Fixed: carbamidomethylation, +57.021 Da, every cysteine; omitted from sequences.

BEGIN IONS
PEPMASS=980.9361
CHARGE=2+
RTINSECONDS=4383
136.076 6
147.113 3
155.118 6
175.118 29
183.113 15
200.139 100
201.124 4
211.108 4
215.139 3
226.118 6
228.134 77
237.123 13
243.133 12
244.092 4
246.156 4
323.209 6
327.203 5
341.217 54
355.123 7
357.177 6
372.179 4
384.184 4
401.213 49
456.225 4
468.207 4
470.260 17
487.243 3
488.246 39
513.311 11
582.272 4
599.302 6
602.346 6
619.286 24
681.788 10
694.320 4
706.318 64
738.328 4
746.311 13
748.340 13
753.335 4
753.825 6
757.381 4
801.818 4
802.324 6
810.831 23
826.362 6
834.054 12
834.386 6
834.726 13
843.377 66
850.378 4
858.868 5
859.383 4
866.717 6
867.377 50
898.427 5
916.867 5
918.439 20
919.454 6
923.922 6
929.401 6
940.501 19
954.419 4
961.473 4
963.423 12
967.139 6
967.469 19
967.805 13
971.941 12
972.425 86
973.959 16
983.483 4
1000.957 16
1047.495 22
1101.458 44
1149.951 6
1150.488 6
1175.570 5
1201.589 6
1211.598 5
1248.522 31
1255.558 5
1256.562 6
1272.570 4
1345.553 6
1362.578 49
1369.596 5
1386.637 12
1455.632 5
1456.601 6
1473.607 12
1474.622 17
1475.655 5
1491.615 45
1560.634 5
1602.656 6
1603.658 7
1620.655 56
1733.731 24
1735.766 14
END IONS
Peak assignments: y1 (175.118) | a2 (200.139) | b2-NH3 (211.108) | internal-LE-CO (215.139) | b2 (228.134) | internal-LE (243.133) | internal-EN (244.092) | b3-H2O (323.209) | b3 (341.217) | internal-LEE (372.179) | y3-NH3 (384.184) | y3 (401.213) | b4 (470.260) | y4 (488.246) | b5-NH3 (582.272) | b5 (599.302) | y5 (619.286) | y11²⁺ (681.788) | y6 (706.318) | y12²⁺ (746.311) | y13-NH3²⁺ (802.324) | y13²⁺ (810.831) | y7 (843.377) | y14-NH3²⁺ (858.868) | y14²⁺ (867.377) | y15²⁺ (923.922) | y8 (972.425) | y9 (1101.458) | y10 (1248.522) | b10 (1255.558) | b10 isotope (1256.562) | y11-NH3 (1345.553) | y11 (1362.578) | b12-NH3 (1456.601) | y12 (1491.615) | y13-H2O (1602.656) | y13-H2O isotope (1603.658) | y13 (1620.655) | y14 (1733.731)
Candidates:
#1 NLLEENFEEHSMSPER	99%
Modified residues: none
Molecular formula: C82H125N23O31S
Theoretical neutral mass: 1959.8633 Da
Precursor mass error: -2.9 ppm
From protein: Breast cancer type 1 susceptibility protein (BRCA1, P38398)
Position in protein: 997-1012
Species: Homo sapiens
Observed mass: 1959.858 Da
Residues the ladder does not order: P14-E15

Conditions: Organism(s): Homo sapiens. Experimental condition: strain: LoVo. Digestion enzyme: trypsin. Tandem mass spectra were obtained by HCD.